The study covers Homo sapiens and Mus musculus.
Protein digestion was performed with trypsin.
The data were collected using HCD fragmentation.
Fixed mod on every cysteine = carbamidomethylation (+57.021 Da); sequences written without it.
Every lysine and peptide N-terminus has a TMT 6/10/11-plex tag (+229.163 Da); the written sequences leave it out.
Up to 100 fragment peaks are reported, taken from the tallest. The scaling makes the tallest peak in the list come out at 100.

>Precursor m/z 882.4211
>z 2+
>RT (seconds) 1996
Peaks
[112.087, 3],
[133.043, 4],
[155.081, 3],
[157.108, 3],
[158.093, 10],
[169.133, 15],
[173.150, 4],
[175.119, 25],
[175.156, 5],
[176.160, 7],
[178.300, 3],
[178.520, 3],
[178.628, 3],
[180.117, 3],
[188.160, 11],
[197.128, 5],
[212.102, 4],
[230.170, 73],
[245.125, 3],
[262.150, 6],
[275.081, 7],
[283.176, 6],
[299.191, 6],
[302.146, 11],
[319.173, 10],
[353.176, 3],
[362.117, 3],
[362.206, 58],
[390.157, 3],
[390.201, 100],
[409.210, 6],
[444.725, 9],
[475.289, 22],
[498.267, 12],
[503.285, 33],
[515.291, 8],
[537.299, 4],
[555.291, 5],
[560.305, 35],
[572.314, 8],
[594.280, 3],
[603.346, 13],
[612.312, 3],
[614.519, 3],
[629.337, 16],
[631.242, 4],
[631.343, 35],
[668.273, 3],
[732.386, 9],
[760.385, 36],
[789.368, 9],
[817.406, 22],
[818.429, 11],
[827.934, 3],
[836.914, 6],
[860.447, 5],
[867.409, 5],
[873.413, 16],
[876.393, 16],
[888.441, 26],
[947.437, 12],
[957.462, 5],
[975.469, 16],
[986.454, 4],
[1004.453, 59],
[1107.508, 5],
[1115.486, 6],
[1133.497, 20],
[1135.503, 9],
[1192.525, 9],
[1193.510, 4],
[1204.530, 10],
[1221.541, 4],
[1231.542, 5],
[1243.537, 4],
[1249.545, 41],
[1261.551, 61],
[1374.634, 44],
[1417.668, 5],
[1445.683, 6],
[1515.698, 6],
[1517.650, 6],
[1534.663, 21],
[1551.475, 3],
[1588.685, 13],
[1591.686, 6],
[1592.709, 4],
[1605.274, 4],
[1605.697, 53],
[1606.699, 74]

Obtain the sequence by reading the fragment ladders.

Since the precursor at m/z 882.4211 has charge 2+, its neutral mass is 1762.828 Da.

The y series is read from the C-terminus and starts from water plus a proton (19.018):
y1 175.119: +156.101 = R
y2 262.150: +87.031 = S
y3 319.173: +57.023 = G
y5 515.291: +196.118 = possibly P + V
y6 572.314: +57.023 = G
y7 629.337: +57.023 = G
y8 789.368: +160.031 = C(+57.02)
y9 876.393: +87.025 = S
y10 947.437: +71.044 = A
y11 1004.453: +57.016 = G
y12 1133.497: +129.044 = E
y13 1204.530: +71.033 = A
y14 1261.551: +57.021 = G
y15 1374.634: +113.083 = L/I
Delta mass, final y ion to intact peptide (MH+): 389.20 = C(+57.02) with the terminal +229.16

Start at 1.007 (a proton) and follow the b series from the N-terminus:
b1 390.201: +389.194 = C(+57.02) with the terminal +229.16
b2 503.285: +113.084 = L/I
b3 560.305: +57.020 = G
b4 631.343: +71.038 = A
b5 760.385: +129.042 = E
b6 817.406: +57.021 = G
b7 888.441: +71.035 = A
b8 975.469: +87.028 = S
b9 1135.503: +160.034 = C(+57.02)
b10 1192.525: +57.022 = G
b11 1249.545: +57.020 = G
b13 1445.683: +196.138 = possibly P + V
What remains between the final b ion and the whole peptide (MH+, less water)? 300.14 = possibly H + Y, or N + W

Reading, N- to C-terminus: CLGAEGASCGG[196.138 Da]GSR (unresolved stretches are given as masses). Each L may be isoleucine.

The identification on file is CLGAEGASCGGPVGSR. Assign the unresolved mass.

PV accounts for the 196.138 gap (calc. 196.121).
Peptide mass: 1762.829 Da (calculated).

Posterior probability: 99%
Fragment assignments: 175.12 -> y1; 262.15 -> y2; 319.17 -> y3; 515.29 -> y5; 572.31 -> y6; 629.34 -> y7; 789.37 -> y8; 876.39 -> y9; 947.44 -> y10; 1004.45 -> y11; 1133.50 -> y12; 1204.53 -> y13; 1261.55 -> y14; 1374.63 -> y15; 390.20 -> b1; 503.29 -> b2; 560.31 -> b3; 631.34 -> b4; 760.39 -> b5; 817.41 -> b6; 888.44 -> b7; 975.47 -> b8; 1135.50 -> b9; 1192.53 -> b10; 1249.55 -> b11; 1445.68 -> b13; 157.11 -> y1-H2O; 158.09 -> y1-NH3; 245.13 -> y2-NH3; 302.15 -> y3-NH3; 498.27 -> y5-NH3; 555.29 -> y6-NH3; 612.31 -> y7-NH3; 986.45 -> y11-H2O; 1115.49 -> y12-H2O; 1243.54 -> y14-H2O; 957.46 -> b8-H2O; 1231.54 -> b11-H2O; 362.21 -> a1; 475.29 -> a2; 603.35 -> a4; 732.39 -> a5; 860.45 -> a7; 1107.51 -> a9; 1417.67 -> a13; 873.41 -> prec-H2O++; 155.08 -> internal GP; 169.13 -> internal PV-CO; 197.13 -> internal PV; 212.10 -> internal GGP; 275.08 -> internal CGG; 112.09 -> imm(R-NH3); 133.04 -> imm(C(cam)); 230.17 -> whole tag